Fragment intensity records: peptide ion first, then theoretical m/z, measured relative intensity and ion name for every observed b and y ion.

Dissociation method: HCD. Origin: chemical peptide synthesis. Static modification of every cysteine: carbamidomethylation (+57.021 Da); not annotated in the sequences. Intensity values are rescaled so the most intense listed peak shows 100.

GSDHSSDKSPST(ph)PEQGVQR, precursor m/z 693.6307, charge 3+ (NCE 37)
145.061	1	b2
175.119	10	y1
303.178	5	y2
397.147	14	b4
402.246	3	y3
407.214	18	y7^2
451.186	8	b9^2
459.267	17	y4
484.179	13	b5
499.712	8	b10^2
543.228	3	b11^2
571.211	5	b6
587.326	29	y5
589.764	6	y10^2
633.280	2	y11^2
686.238	24	b7
716.369	18	y6
798.357	1	y14^2
813.421	100	y7
841.873	1	y15^2
901.365	13	b9
1085.449	2	b11
1178.520	4	y10

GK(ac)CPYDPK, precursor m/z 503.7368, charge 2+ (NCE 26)
147.113	4	y1
228.134	81	b2
244.166	98	y2
359.193	6	y3
388.165	51	b3
390.173	4	y6^2
475.226	3	y7^2
522.256	4	y4
619.309	73	y5
648.281	2	b5
763.308	10	b6
779.339	100	y6

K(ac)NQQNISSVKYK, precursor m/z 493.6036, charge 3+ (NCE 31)
147.113	7	y1
271.140	4	b4^2
285.156	21	b2
310.176	18	y2
312.689	4	y5^2
328.162	12	b5^2
356.205	8	y6^2
384.704	3	b6^2
412.747	3	y7^2
413.214	19	b3
428.220	3	b7^2
438.271	17	y3
469.769	1	y8^2
537.340	10	y4
541.273	29	b4
597.828	1	y10^2
624.372	34	y5
654.849	5	y11^2
655.316	56	b5
711.404	100	y6
768.400	3	b6
824.488	9	y7
938.531	4	y8
1066.589	1	y9

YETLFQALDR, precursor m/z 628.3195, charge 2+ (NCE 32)
175.119	23	y1
290.146	9	y2
293.113	61	b2
375.201	4	y6^2
394.161	29	b3
403.230	10	y3
474.267	31	y4
507.245	3	b4
602.326	43	y5
749.394	100	y6
862.478	37	y7
963.526	97	y8
1092.568	14	y9

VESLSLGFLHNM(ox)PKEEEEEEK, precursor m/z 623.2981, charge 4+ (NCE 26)
147.113	3	y1
229.118	35	b2
276.155	5	y2
316.150	4	b3
515.556	2	y12^3
553.251	2	y13^3
573.762	1	y9^2
602.273	1	y14^3
621.281	11	y15^3
658.975	11	y16^3
687.986	34	y17^3
704.301	3	y11^2
725.681	14	y18^3
754.691	100	y19^3
772.830	12	y12^2
797.706	24	y20^3
829.372	9	y13^2
902.907	6	y14^2
931.417	28	y15^2
987.959	7	y16^2
1031.475	21	y17^2
1146.516	2	y9

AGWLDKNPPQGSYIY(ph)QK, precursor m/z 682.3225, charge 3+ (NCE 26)
129.066	5	b2
147.113	6	y1
275.171	2	y2
315.145	38	b3
316.146	3	y4^2
393.201	3	b7^2
397.678	5	y5^2
428.229	11	b4
441.727	8	b8^2
490.253	3	b9^2
518.201	18	y3
543.256	6	b5
554.283	3	b10^2
582.260	19	y9^2
626.309	2	b12^2
630.787	100	y10^2
631.285	65	y4
671.351	7	b6
687.808	8	y11^2
751.856	19	y12^2
785.394	57	b7
794.348	21	y5
809.369	74	y13^2
865.911	80	y14^2
881.380	12	y6
882.447	6	b8
938.402	42	y7
958.951	8	y15^2
987.461	12	y16^2
1163.513	15	y9
1260.566	17	y10

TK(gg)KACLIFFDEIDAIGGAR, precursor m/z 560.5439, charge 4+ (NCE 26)
175.119	2	y1
237.145	8	y5^2
272.664	2	y6^2
303.178	10	y3
330.177	1	y7^2
344.193	3	b2
360.199	100	y4
386.719	1	y8^2
408.723	1	b6^2
465.265	5	b7^2
473.283	33	y5
489.915	1	b11^3
527.610	2	b12^3
538.800	10	b8^2
544.320	21	y6
565.952	2	b13^3
612.334	13	b9^2
659.347	55	y7
669.847	32	b10^2
703.356	2	b5
734.369	84	b11^2
772.431	3	y8
790.911	8	b12^2
816.440	4	b6
848.424	30	b13^2
848.922	30	y15^2
883.943	27	b14^2
884.440	28	y16^2
929.524	8	b7
1076.592	4	b8
1223.661	1	b9

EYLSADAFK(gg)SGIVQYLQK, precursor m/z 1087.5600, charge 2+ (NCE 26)
147.113	6	y1
275.171	27	y2
293.113	23	b2
388.255	21	y3
406.197	17	b3
493.229	12	b4
551.319	29	y4
679.377	38	y5
748.417	11	y12^2
750.330	23	b7
778.446	41	y6
805.930	8	y13^2
841.449	16	y14^2
884.965	62	y15^2
891.530	15	y7
897.399	15	b8
941.507	42	y16^2
948.551	52	y8
1014.507	10	b17^2
1023.039	9	y17^2
1035.583	100	y9
1139.537	27	b9
1226.569	16	b10
1277.721	68	y10
1396.674	15	b12
1424.790	46	y11
1495.827	40	y12
1610.854	21	y13
1623.801	11	b14